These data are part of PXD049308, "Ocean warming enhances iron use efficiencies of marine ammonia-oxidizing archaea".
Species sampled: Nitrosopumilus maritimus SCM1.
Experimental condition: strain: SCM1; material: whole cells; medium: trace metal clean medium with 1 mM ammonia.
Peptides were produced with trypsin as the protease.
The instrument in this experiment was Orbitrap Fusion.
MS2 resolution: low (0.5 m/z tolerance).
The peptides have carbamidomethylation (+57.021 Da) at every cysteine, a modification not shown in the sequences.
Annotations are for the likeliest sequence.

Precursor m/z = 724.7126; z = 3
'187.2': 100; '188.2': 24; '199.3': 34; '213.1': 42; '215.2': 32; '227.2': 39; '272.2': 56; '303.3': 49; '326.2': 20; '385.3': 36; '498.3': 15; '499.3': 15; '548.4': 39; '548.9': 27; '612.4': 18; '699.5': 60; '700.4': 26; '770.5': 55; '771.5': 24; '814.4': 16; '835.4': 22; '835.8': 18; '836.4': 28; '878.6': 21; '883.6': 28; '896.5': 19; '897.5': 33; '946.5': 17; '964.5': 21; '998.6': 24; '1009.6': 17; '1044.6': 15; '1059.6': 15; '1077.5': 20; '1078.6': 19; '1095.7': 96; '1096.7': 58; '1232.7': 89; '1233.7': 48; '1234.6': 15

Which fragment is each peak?
ion	m/z
y2	272.2
y3	385.3
y4	498.3
y10(2+)	548.4
y5	612.4
y6	699.5
y6 13C	700.4
y7	770.5
y7 13C	771.5
b8	835.4
y8	883.6
b9-H2O	946.5
b9	964.5
y9	998.6
b10-H2O	1059.6
b10	1077.5
y10	1095.7
y10 13C	1096.7

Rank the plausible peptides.
VTEGFSVDEIPDIASNIIPR (very strong)